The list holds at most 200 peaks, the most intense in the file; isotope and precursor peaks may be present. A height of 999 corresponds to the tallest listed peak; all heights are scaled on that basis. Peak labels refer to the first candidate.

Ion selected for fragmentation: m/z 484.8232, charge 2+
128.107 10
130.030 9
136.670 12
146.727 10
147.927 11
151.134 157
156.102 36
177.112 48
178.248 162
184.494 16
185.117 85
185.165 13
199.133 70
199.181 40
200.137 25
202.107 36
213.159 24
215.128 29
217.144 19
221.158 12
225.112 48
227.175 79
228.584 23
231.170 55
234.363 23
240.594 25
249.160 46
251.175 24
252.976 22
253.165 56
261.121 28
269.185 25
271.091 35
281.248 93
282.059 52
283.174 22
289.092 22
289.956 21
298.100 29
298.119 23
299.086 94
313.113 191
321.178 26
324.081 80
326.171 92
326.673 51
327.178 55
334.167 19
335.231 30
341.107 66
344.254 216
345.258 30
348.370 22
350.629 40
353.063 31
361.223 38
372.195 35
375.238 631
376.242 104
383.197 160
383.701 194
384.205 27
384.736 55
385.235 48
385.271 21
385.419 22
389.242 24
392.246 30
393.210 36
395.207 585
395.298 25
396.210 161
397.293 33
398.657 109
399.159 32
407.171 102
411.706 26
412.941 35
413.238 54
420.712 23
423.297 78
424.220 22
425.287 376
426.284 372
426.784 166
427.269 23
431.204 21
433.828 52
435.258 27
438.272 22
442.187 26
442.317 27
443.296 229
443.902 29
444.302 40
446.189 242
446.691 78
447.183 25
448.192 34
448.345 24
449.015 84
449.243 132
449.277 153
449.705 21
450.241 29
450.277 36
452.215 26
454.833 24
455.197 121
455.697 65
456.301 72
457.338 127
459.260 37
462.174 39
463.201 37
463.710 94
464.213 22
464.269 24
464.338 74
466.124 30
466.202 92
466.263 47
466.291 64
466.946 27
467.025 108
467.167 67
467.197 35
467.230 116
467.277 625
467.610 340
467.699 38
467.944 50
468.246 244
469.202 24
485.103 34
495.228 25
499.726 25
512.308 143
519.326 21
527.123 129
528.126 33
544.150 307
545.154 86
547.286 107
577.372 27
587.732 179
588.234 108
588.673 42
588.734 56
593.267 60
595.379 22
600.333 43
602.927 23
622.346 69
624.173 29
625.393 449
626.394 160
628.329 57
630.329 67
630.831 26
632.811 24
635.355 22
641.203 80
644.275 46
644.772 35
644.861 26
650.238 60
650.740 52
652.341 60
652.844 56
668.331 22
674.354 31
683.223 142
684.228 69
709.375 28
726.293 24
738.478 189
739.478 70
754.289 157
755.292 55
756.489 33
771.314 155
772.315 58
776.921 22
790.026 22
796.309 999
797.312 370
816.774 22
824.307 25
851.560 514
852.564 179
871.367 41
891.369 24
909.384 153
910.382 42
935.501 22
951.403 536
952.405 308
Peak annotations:
m/z 185.165: a2
m/z 213.159: b2
m/z 231.170: y2
m/z 344.254: y3
m/z 345.258: y3+i
m/z 413.238: b4
m/z 457.338: y4
m/z 512.308: b5
m/z 625.393: b6
m/z 626.394: b6+i
m/z 738.478: b7
m/z 739.478: b7+i
m/z 756.489: y7
m/z 851.560: b8
m/z 852.564: b8+i
Candidate sequences:
- IVAEVILLV - 90%
PTMs: none
Mass error: +0.1 ppm
Share of listed intensity explained: 13%
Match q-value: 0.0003
Protein: Embigin (EMB, Q6PCB8)
Measured neutral mass: 967.632 Da
Stretches of unproven order: I1-V2, A3-E4

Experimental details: The sample under study is from Homo sapiens. Note that the peptides were measured with no protease digestion. Precursors were fragmented using CID.